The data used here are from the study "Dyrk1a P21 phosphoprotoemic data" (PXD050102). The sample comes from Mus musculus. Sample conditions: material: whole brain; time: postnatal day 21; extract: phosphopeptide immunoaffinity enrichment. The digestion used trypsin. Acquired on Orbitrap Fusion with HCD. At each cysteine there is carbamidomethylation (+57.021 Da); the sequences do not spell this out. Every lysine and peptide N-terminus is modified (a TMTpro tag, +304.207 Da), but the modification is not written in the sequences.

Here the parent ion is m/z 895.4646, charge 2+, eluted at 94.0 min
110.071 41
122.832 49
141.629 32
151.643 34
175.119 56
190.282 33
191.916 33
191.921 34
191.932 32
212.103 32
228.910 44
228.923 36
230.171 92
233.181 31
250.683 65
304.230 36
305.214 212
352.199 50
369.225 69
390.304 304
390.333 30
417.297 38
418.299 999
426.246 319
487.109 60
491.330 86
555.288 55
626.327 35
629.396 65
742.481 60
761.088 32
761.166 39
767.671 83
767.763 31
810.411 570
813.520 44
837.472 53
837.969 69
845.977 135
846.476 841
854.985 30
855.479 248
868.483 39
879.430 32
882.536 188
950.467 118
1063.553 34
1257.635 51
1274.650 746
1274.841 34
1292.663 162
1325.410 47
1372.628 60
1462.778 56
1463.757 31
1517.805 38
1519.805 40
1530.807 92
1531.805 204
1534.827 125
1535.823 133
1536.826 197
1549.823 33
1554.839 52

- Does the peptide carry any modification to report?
  Yes, modified as follows: phosphorylation on S6.

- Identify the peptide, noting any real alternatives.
  LPNLAS[+79.9663]PSAEGPPR
Est. probability: 99%
Competing matches: -

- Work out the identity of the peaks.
  418.299	b1
846.476	prec-H3PO4^2+
1274.650	y13-H3PO4
810.411	y8
426.246	y4
390.304	a1
305.214	cleaved tag
882.536	b6-H3PO4
950.467	y10-H3PO4
369.225	y3
629.396	b3
1372.628	y13
742.481	b4
175.119	y1
555.288	y5
352.199	y3-NH3
813.520	b5
626.327	y6
1063.553	y11-H3PO4
879.430	y9-H3PO4
212.103	int PN